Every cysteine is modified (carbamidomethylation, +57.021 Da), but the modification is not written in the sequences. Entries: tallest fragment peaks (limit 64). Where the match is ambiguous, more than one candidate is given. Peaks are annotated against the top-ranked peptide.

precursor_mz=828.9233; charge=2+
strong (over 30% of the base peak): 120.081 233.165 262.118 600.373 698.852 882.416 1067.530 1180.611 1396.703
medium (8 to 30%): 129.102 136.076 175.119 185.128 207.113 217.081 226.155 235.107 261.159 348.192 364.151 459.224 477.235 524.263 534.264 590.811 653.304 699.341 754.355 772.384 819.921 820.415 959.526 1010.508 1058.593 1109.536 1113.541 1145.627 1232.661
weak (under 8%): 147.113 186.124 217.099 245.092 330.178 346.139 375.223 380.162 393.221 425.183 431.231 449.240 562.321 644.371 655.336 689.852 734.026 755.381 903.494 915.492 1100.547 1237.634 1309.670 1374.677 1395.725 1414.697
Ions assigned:
175.119: y1 +R
393.221: y3 +FA
524.263: y4 +M
653.304: y5 +E
754.355: y6 +T
882.416: y7 +Q
1010.508: y8 +K
1067.530: y9 +G
534.264: y9^2
1180.611: y10 +I
590.811: y10^2
1309.670: y11 +E
655.336: y11^2
1396.703: y12 +S
698.852: y12^2
772.384: y13^2 +F
261.159: b2 +IF
348.192: b3 +S
477.235: b4 +E
903.494: b8
689.852: y12-18^2
330.178: b3-18
459.224: b4-18
233.165: a2
449.240: a4
819.921: prec-18^2
820.415: prec-17^2
186.124: internal GK
207.113: internal FS-28
217.081: internal SE
217.099: internal FS-18
235.107: internal FS
346.139: internal FSE-18
364.151: internal FSE
120.081: imm. F
Match: IFSEIGKQTEMFAR (very strong)
Molecular formula: C74H117N19O22S
Share of listed intensity explained: 67%
Order not fixed by the main ion series: F12-A13

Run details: Sample species: Staphylococcus aureus. Experimental condition: material: cytoplasmic proteins; method: label-free nanoLC-MS/MS. The proteins were cleaved with trypsin.